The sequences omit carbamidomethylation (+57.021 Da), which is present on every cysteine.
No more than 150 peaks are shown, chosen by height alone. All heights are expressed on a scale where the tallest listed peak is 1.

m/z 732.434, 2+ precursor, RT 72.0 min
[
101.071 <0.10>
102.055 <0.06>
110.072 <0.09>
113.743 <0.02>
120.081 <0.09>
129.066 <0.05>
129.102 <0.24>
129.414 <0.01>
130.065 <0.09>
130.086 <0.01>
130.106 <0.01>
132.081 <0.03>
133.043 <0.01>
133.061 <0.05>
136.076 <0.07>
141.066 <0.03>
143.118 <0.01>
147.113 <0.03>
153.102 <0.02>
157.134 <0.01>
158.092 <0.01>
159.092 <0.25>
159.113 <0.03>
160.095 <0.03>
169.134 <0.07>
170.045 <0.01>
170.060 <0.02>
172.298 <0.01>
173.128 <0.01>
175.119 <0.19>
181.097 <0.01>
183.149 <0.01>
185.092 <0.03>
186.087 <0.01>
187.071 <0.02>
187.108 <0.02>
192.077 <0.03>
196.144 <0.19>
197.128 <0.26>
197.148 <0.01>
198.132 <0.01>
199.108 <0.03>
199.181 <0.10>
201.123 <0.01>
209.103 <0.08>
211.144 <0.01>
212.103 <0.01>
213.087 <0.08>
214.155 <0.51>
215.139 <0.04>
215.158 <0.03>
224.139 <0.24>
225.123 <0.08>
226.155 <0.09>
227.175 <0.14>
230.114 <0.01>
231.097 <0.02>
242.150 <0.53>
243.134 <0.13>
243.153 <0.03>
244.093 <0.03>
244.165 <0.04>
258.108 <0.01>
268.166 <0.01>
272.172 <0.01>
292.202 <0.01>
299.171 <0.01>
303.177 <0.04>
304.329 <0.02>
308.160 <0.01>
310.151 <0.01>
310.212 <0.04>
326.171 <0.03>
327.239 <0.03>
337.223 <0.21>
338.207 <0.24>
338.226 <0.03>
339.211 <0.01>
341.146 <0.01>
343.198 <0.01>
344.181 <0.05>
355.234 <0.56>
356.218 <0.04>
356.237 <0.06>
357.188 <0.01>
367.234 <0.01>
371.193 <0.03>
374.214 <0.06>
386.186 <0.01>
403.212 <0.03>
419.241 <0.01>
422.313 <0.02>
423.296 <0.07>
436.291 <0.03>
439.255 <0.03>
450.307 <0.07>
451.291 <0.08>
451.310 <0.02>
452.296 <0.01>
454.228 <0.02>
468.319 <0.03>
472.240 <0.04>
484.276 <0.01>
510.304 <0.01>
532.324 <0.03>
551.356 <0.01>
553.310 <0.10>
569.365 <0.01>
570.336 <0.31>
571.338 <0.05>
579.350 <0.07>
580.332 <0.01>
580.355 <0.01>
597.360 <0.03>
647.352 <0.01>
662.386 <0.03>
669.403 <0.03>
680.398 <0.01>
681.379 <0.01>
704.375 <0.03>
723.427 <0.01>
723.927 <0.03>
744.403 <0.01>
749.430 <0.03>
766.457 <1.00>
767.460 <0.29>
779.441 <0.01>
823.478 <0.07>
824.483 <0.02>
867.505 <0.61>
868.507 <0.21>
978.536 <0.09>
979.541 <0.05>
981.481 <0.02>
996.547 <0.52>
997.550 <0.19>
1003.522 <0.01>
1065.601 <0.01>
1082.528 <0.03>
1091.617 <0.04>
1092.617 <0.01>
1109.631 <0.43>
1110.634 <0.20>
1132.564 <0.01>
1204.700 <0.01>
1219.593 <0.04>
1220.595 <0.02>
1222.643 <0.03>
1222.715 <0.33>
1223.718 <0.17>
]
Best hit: QLLLETPVPVAQR [0.99]
Share of listed intensity explained: 77% | Backbone bonds with an ion: 10 of 12 | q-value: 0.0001 | Order not shown by the fragments: Q1-L2, P9-V10
What each peak is:
mz,ion
101.071,a1
102.055,E immonium
158.092,y1-17
169.134,internal PV-28
175.119,y1
181.097,internal TP-18
197.128,internal PV
198.132,internal PV iso1
199.108,internal TP
199.181,internal LL-28
213.087,internal ET-18
214.155,a2
215.139,internal LE-28
215.158,a2 iso1
224.139,b2-18
225.123,b2-17
227.175,internal LL
231.097,internal ET
242.150,b2
243.134,internal LE
243.153,b2 iso1
268.166,internal PVA
299.171,internal VAQ
303.177,y2
326.171,internal LET-18
327.239,a3
337.223,b3-18
338.207,b3-17
338.226,b3-18 iso1
339.211,b3-17 iso1
344.181,internal LET
355.234,b3
356.218,internal LLE
356.237,b3 iso1
357.188,y3-17
367.234,internal VPVA
374.214,y3
450.307,b4-18
451.291,b4-17
451.310,b4-18 iso1
452.296,b4-17 iso1
468.319,b4
553.310,y5-17
569.365,a5
570.336,y5
571.338,y5 iso1
579.350,b5-18
580.332,b5-17
580.355,b5-18 iso1
597.360,b5
669.403,y6
680.398,b6-18
681.379,b6-17
723.427,precursor-18(2+)
749.430,y7-17
766.457,y7
767.460,y7 iso1
867.505,y8
868.507,y8 iso1
978.536,y9-18
979.541,y9-18 iso1
996.547,y9
997.550,y9 iso1
1091.617,y10-18
1092.617,y10-18 iso1
1109.631,y10
1110.634,y10 iso1
1204.700,y11-18
1222.715,y11
1223.718,y11 iso1

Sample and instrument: Enzyme: trypsin. MS/MS acquired on Q Exactive.